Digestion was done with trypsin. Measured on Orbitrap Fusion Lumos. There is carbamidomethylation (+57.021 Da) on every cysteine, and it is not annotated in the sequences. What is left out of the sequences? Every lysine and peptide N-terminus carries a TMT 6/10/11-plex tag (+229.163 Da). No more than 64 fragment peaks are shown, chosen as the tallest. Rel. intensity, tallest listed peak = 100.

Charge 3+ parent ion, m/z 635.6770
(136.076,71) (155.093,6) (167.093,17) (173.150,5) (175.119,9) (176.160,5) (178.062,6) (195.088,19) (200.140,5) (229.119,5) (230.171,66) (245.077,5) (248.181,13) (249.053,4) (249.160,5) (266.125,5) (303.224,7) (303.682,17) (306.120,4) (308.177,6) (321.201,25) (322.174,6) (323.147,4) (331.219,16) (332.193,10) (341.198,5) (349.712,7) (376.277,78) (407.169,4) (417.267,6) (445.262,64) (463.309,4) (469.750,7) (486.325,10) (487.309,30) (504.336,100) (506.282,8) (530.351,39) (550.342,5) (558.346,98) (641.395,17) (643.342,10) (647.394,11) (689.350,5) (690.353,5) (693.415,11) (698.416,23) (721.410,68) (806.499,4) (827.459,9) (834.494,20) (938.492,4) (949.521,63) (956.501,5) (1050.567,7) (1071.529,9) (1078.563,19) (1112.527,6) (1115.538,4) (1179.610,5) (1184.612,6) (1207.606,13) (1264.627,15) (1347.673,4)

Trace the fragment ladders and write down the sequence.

The precursor, m/z 635.6770 with charge state 3+, has neutral mass 1904.009 Da.

With water plus a proton (19.018) as the starting point, the y ladder from the C-terminus reads:
y1 376.277: +357.259 = K(+229.16)
y2 504.336: +128.059 = Q
y3 641.395: +137.059 = H
y4 698.416: +57.021 = G
y5 827.459: +129.043 = E
y6 956.501: +129.042 = E
y7 1071.529: +115.028 = D
y8 1184.612: +113.083 = L/I
y9 1347.673: +163.061 = Y
Intact peptide (MH+) less the final y ion: 557.34 = an unread stretch

b ions read from the N-terminal end; the starting point is a proton (1.007):
b1 331.219: +330.212 = T with the terminal +229.16
b2 445.262: +114.043 = N
b3 558.346: +113.084 = L/I
b4 721.410: +163.064 = Y
b5 834.494: +113.084 = L/I
b6 949.521: +115.027 = D
b7 1078.563: +129.042 = E
b8 1207.606: +129.043 = E
b9 1264.627: +57.021 = G
From the last b ion to the whole peptide (MH+ - H2O): 622.38 = an unread stretch

Spectrum assigned to TNIYLDEEGHQK (calc. 1904.005 Da). Caveat: nothing in these steps tells L from I.

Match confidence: high
Interpreted peaks:
136.076: immonium Y
167.093: internal GH-28
195.088: internal GH
229.119: internal LD
230.171: tag ion
245.077: internal DE
266.125: internal HQ
303.224: a1
321.201: y3(2+)
323.147: internal GHQ
331.219: b1
341.198: y4-17(2+)
349.712: y4(2+)
376.277: y1
417.267: a2
445.262: b2
469.750: y6-18(2+)
486.325: y2-18
487.309: y2-17
504.336: y2
530.351: a3
558.346: b3
641.395: y3
693.415: a4
698.416: y4
721.410: b4
806.499: a5
827.459: y5
834.494: b5
938.492: y6-18
949.521: b6
956.501: y6
1050.567: a7
1071.529: y7
1078.563: b7
1179.610: a8
1184.612: y8
1207.606: b8
1264.627: b9
1347.673: y9